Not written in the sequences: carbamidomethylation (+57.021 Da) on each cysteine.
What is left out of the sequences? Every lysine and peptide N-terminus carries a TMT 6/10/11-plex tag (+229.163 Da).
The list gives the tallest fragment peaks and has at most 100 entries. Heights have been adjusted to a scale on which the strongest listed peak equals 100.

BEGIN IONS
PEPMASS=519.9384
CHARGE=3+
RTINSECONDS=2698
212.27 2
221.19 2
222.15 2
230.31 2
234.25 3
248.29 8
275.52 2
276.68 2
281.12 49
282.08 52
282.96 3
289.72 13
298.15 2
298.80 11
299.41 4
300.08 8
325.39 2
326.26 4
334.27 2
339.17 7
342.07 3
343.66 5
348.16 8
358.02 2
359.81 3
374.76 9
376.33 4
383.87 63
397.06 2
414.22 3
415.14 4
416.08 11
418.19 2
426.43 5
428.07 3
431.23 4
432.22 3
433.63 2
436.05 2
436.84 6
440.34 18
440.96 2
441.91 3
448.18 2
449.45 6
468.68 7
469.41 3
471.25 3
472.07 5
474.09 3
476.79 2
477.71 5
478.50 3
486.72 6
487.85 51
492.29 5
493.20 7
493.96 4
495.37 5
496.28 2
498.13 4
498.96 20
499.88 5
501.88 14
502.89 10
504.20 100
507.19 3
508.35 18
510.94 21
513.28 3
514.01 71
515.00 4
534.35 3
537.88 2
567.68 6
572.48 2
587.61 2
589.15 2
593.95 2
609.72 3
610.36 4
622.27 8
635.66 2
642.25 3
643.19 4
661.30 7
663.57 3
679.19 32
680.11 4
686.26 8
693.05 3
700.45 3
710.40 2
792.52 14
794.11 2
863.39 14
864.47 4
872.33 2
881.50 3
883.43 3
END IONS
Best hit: GAHTVALGECTGR
How sure: 99%
PTMs: only the fixed ones
Precursor error: +0.1 ppm
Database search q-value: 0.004
From protein: ERBB-3 BINDING PROTEIN 1 (PAPYR_8289, A0ABQ8UAZ9)
Residues: 205-217
Peptide ends: one end was not made by the enzyme
Ion assignments: 514.01 (parent-18^3) | 383.87 (b6^2) | 679.19 (y6) | 440.34 (b7^2) | 863.39 (y8) | 792.52 (y7) | 298.80 (b4^2) | 374.76 (b6-18^2) | 348.16 (b5^2) | 622.27 (y5) | 493.20 (y4) | 495.37 (b3) | 864.47 (y8+i) | 680.11 (y6+i) | 496.28 (b3+i)

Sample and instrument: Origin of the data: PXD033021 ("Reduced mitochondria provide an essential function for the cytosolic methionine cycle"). The specimen is from Paratrimastix pyriformis. Experimental condition: material: cells; tmt channels: differential centrifugation subcellular fractions (LOPIT). Digestion enzyme: trypsin. Mass spectrometer: Orbitrap Fusion. Fragmentation method: CID. Fragment masses are of low resolution, good to about 0.5 m/z.